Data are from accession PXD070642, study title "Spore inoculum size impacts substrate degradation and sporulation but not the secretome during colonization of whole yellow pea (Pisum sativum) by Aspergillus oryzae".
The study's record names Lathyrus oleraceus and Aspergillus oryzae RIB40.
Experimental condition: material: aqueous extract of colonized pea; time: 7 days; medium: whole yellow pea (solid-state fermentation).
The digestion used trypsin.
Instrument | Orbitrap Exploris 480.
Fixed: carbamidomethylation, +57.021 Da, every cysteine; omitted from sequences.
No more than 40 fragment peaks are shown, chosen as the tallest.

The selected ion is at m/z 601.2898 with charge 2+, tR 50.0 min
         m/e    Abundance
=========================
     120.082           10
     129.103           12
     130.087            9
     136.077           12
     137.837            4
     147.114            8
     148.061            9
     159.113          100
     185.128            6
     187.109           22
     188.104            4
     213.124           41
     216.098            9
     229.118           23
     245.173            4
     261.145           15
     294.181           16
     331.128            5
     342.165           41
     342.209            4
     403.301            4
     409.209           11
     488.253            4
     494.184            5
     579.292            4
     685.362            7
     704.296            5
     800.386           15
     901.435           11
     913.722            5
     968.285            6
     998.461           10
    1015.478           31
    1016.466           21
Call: SVNTDYIDFK
Chance of being right: 99%
Not ruled out: -
Modified residues: none; Calculated monoisotopic mass: 1200.5663 Da; Precursor mass error: -1.0 ppm; Explained intensity: 62%; Bond coverage: 7 of 9; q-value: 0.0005; Protein match: DNA, SC001 (AO090001000406, Q2UND8); Location: 111-120; Organism: Aspergillus oryzae
Ion assignments: 120.082 = immonium F; 129.103 = y1-H2O; 130.087 = y1-NH3; 136.077 = immonium Y; 147.114 = y1; 159.113 = a2; 187.109 = b2; 188.104 = internal-NT-CO; 216.098 = internal-NT; 229.118 = internal-ID; 294.181 = y2; 331.128 = internal-NTD; 409.209 = y3; 685.362 = y5; 800.386 = y6; 901.435 = y7; 1015.478 = y8